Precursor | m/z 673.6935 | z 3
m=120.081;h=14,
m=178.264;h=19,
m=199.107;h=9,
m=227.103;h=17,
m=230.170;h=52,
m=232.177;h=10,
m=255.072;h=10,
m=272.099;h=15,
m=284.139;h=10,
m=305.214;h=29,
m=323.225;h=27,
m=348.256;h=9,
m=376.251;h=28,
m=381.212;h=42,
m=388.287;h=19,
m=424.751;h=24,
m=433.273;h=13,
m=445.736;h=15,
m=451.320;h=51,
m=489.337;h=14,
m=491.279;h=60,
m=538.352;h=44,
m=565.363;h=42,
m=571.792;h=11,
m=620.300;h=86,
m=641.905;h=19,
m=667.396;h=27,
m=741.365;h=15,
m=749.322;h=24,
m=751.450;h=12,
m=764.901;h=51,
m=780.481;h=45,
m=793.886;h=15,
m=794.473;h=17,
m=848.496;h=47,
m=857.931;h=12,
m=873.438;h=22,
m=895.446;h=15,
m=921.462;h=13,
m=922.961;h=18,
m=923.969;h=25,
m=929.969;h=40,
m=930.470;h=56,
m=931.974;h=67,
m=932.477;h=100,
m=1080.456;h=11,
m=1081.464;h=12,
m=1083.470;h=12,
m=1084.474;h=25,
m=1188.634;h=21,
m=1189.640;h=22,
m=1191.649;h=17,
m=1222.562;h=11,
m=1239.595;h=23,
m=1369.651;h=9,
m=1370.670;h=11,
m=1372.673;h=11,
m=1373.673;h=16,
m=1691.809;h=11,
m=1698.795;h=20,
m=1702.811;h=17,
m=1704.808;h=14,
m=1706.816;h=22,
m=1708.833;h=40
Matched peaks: y1 at 451.320; y2 at 538.352; y3 at 667.396; y4 at 780.481; y11²⁺ at 764.901; b1 at 376.251; b2 at 491.279; b6²⁺ at 445.736; b9 at 1239.595; b9²⁺ at 620.300; b11²⁺ at 741.365; b6-NH3 at 873.438; b9-NH3 at 1222.562; a1 at 348.256; imm F at 120.081; whole tag at 305.214
Proposed sequence: [TMTpro]-ADAGRDFSDIESK[TMTpro]
Confidence: high, 99%
PTMs: a TMTpro tag on the N-terminus and a TMTpro tag on K13; Calculated mass: 2018.0566 Da; Matched intensity: 32%; Organism: Mus musculus; Cleavage: one end was not made by the enzyme

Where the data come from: Organism(s): Mus musculus. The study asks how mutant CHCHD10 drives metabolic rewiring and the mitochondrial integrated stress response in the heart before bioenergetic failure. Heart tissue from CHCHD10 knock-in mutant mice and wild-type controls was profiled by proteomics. Conditions of this sample: material: heart. Proteolytic enzyme: trypsin. Fragmentation by HCD; spectra measured on Orbitrap Fusion Lumos.